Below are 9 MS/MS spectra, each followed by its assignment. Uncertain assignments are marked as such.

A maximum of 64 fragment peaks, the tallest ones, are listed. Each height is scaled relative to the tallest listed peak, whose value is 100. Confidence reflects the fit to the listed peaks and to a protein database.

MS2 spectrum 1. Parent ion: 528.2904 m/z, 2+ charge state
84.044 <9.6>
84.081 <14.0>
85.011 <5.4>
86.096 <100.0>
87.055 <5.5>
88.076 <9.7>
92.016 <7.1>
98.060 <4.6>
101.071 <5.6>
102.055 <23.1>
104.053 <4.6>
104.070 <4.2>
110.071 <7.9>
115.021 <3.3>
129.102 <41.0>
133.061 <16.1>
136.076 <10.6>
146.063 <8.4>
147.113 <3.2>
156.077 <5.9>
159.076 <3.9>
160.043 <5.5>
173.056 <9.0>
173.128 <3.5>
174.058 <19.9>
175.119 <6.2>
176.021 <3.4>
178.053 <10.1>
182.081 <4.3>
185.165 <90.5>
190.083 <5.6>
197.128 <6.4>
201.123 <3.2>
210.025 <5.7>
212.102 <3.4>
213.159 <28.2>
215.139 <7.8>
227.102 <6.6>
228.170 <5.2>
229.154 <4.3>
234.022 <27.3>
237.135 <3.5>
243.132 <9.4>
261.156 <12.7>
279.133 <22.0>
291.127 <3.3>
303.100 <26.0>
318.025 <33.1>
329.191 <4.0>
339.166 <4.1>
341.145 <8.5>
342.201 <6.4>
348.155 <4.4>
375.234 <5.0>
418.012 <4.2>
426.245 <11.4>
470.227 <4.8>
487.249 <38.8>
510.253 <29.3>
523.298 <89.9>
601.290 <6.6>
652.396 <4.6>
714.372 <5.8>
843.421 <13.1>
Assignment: VIELNPENK - 99%
Labelled peaks: immonium L/I = 86.096, a2 = 185.165, y1-H2O = 129.102, y4 = 487.249, b2 = 213.159, immonium E = 102.055, immonium K-NH3 = 84.081, y7 = 843.421, y2 = 261.156, immonium E-H2O = 84.044, int NPE = 341.145, y5 = 601.290, b3 = 342.201, y6 = 714.372, immonium N = 87.055, y4-NH3 = 470.227, y1 = 147.113

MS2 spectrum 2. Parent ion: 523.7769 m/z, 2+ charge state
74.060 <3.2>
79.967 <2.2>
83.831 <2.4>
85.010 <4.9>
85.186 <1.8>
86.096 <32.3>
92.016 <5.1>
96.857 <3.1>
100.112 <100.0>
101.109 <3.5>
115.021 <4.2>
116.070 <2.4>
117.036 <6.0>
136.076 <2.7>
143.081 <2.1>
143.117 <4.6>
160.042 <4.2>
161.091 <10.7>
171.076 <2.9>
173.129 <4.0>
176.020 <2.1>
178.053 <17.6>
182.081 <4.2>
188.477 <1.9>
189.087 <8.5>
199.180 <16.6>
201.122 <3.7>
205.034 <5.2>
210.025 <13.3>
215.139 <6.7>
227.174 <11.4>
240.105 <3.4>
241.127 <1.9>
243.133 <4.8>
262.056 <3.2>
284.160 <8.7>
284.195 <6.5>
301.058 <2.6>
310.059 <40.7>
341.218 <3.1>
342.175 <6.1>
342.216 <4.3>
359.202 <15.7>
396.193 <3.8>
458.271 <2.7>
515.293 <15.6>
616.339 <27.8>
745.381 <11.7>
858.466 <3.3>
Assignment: TSLETGVPSR - 99%
Labelled peaks: immonium L/I = 86.096, y6 = 616.339, y3 = 359.202, y5 = 515.293, y7 = 745.381, a2 = 161.091, b3-H2O = 284.160, b2 = 189.087, y3-NH3 = 342.175, y8 = 858.466, a1 = 74.060, b2-H2O = 171.076, y4 = 458.271

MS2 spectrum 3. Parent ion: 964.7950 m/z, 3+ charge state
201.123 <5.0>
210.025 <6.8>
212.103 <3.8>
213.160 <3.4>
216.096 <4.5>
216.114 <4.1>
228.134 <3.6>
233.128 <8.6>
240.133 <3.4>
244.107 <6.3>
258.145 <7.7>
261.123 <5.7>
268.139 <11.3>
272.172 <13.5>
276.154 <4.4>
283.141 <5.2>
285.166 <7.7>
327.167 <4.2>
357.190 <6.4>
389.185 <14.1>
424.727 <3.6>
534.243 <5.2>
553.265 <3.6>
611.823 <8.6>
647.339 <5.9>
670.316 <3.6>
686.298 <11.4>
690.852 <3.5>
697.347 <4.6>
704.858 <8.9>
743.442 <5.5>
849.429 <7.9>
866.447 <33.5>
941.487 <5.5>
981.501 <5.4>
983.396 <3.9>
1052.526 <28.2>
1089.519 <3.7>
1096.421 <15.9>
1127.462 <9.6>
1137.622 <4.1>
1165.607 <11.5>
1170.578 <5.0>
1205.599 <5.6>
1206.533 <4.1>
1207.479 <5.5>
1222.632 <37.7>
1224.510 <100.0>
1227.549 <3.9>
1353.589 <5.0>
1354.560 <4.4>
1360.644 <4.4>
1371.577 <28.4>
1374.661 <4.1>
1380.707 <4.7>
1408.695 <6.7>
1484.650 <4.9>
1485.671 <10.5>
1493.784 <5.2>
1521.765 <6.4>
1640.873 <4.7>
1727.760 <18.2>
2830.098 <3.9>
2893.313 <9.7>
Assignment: not identified

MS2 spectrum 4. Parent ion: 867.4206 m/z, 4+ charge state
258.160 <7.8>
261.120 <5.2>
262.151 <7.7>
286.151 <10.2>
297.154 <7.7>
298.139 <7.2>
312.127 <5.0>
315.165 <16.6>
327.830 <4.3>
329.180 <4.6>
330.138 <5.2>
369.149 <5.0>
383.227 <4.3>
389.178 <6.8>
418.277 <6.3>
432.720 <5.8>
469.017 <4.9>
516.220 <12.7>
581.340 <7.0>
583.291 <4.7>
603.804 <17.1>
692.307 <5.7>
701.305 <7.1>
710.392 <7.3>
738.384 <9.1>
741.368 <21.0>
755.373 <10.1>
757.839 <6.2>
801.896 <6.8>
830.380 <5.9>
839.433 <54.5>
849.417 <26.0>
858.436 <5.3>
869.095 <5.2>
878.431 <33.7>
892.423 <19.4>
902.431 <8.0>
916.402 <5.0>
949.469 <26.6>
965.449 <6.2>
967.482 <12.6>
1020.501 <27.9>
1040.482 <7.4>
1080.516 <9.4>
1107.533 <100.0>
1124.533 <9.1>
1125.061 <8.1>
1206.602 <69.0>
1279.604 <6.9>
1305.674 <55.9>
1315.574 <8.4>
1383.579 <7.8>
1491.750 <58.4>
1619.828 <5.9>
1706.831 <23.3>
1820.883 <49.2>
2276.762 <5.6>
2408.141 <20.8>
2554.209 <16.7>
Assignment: no peptide assigned

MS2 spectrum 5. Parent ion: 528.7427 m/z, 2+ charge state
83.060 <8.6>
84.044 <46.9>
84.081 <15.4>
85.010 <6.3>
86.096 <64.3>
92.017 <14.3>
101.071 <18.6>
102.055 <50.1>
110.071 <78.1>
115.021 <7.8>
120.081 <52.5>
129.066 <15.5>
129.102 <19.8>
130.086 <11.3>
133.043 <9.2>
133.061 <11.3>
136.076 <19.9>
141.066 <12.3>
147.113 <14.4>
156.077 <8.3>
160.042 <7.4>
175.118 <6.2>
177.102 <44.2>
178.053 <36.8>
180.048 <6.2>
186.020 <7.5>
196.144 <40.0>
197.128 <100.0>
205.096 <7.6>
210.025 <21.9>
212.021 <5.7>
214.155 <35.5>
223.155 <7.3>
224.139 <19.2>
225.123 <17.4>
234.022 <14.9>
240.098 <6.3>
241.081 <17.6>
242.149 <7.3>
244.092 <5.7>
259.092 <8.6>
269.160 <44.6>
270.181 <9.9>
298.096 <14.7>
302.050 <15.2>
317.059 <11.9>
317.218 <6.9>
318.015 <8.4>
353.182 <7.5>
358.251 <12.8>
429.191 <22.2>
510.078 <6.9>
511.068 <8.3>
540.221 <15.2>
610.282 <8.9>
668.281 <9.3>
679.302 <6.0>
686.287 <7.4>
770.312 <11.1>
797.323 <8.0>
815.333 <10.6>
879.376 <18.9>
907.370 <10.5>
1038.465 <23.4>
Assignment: QLEEQC(cam)HI - 98%
Labelled peaks: immonium H = 110.071, immonium L/I = 86.096, immonium E = 102.055, immonium E-H2O = 84.044, y2 = 269.160, a2 = 214.155, y3 = 429.191, b2-H2O = 224.139, a1 = 101.071, b2-NH3 = 225.123, y4-NH3 = 540.221, b6-H2O = 770.312, y6 = 815.333, b7-H2O = 907.370, y5-H2O = 668.281, immonium C(cam) = 133.043, b5-H2O = 610.282, y6-H2O = 797.323, b3-H2O = 353.182, y5 = 686.287, b2 = 242.149

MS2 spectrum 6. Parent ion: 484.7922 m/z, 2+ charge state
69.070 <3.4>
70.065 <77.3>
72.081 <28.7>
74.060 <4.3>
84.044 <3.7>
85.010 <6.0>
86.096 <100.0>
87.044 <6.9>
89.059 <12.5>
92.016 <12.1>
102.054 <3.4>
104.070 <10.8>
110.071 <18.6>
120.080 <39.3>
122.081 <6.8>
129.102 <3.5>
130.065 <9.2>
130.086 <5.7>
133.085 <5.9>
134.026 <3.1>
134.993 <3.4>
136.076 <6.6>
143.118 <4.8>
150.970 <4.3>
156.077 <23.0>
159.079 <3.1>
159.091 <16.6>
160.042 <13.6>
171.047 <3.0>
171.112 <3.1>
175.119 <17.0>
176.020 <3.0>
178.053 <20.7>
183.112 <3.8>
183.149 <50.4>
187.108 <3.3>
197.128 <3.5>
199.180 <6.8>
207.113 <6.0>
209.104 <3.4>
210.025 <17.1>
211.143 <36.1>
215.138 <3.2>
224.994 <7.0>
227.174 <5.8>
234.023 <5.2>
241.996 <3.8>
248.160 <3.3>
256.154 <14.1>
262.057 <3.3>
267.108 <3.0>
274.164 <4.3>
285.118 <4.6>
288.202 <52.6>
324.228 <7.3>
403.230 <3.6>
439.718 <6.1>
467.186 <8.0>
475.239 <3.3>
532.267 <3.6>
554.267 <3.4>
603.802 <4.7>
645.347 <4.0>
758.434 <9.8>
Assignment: PLLIEDIR - 75%
Labelled peaks: immonium L/I = 86.096, immonium P = 70.065, y2 = 288.202, a2 = 183.149, b2 = 211.143, y1 = 175.119, y6 = 758.434, b3 = 324.228, int LL-CO = 199.180, int LL = 227.174, y5 = 645.347, immonium E-H2O = 84.044, y4 = 532.267, y3 = 403.230, immonium E = 102.054

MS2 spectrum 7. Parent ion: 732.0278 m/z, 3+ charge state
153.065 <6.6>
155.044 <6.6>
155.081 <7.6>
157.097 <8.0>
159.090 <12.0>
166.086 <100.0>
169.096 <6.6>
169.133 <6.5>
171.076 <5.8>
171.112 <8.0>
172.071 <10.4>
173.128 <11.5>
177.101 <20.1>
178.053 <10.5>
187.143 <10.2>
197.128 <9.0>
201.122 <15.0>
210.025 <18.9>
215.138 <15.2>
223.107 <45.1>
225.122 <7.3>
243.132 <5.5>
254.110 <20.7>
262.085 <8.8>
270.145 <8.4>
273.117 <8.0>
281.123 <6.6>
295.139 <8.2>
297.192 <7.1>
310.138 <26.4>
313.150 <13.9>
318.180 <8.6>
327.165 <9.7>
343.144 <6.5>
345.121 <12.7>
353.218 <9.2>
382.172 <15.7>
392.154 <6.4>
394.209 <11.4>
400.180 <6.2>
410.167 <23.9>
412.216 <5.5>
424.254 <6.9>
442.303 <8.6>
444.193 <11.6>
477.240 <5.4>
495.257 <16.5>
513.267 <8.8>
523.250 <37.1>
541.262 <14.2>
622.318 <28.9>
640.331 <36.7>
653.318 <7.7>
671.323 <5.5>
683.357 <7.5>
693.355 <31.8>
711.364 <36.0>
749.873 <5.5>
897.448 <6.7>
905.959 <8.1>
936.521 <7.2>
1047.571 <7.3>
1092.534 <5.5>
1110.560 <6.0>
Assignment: ESGPGLVAPSQSLSITC(cam)TVSGF - 90%
Labelled peaks: y1 = 166.086, y2 = 223.107, b6-H2O = 523.250, b7 = 640.331, b8 = 711.364, b8-H2O = 693.355, b7-H2O = 622.318, y3 = 310.138, b5-H2O = 410.167, int IT = 215.138, int SL = 201.122, b6 = 541.262, int PSQ = 313.150, int SL-CO = 173.128, int IT-CO = 187.143, int IT-H2O = 197.128, a6 = 513.267, int TC(cam) = 262.085, int PSQ-H2O = 295.139, int GL = 171.112, int GP = 155.081, int AP = 169.096, int PSQS = 400.180, b12 = 1110.560, b12-H2O = 1092.534

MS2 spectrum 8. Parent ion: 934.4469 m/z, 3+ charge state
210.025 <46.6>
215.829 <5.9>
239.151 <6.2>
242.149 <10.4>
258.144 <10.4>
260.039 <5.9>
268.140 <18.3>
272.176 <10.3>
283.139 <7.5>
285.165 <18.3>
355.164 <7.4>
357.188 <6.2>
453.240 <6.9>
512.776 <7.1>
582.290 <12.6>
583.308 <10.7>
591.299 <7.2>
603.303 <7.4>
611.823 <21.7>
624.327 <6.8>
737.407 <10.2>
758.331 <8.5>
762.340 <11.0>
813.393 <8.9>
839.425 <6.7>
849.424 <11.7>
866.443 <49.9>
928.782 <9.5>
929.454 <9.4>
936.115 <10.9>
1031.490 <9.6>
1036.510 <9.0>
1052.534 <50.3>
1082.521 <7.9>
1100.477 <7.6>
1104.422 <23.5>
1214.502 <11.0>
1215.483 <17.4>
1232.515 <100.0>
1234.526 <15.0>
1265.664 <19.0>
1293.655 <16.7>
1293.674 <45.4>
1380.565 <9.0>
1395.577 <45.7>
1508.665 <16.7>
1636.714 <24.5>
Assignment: QRPGQGLEWIGAIYPGNSDTSYNQK + a sodium ion in place of a proton (+21.982 Da) (site open) - 40%
Labelled peaks: y11 = 1232.515, b9 = 1052.534, b8 = 866.443, y12 = 1395.577, b12 = 1293.674, y15 = 1636.714, b11²⁺ = 611.823, b2 = 285.165, b2-NH3 = 268.140, y11-NH3 = 1215.483, y13 = 1508.665, int PGQGLE = 582.290, b8-NH3 = 849.424, y11-H2O = 1214.502, b10²⁺ = 583.308, int IGA = 242.149, y2-NH3 = 258.144, b7 = 737.407, b19²⁺ = 1031.490, parent-NH3³⁺ = 928.782, int PGQ = 283.139, b11-NH3²⁺ = 603.303, b6 = 624.327

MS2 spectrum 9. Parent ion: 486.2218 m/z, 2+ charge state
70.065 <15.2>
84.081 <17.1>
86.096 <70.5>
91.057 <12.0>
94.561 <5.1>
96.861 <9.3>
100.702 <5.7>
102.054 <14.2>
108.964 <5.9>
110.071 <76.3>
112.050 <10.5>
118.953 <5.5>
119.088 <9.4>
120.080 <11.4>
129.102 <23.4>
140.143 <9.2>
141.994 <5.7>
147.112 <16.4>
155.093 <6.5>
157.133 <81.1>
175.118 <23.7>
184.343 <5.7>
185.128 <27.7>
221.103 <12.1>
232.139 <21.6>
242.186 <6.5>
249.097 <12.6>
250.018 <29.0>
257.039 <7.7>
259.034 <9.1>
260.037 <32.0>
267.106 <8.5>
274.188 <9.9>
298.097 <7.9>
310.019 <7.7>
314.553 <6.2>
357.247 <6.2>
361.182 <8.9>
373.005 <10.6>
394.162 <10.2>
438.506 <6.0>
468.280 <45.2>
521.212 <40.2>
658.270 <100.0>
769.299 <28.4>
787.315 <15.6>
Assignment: ALEHC(cam)EGR - 99%
Labelled peaks: y5 = 658.270, a2 = 157.133, immonium H = 110.071, immonium L/I = 86.096, y4 = 521.212, y6-H2O = 769.299, b2 = 185.128, y1 = 175.118, y2 = 232.139, y6 = 787.315, immonium E = 102.054, int EH-H2O = 249.097, y6²⁺ = 394.162, y3 = 361.182, int EH = 267.106, int HC(cam) = 298.097

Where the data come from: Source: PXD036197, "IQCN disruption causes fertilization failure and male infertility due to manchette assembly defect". Sample from Mus musculus. The study examines how loss of the IQ-motif protein IQCN causes sperm head defects and fertilization failure. Calmodulin was immunoprecipitated from testes of wild-type and Iqcn knockout mice (two per group) and co-precipitated proteins were quantified label-free by LC-MS to find calmodulin-binding proteins altered by IQCN loss. Peptides were generated by digestion with trypsin. Acquired on Q Exactive HF. The peak lists were processed by MaxQuant, which moves fragments of known charge to their 1+ m/z.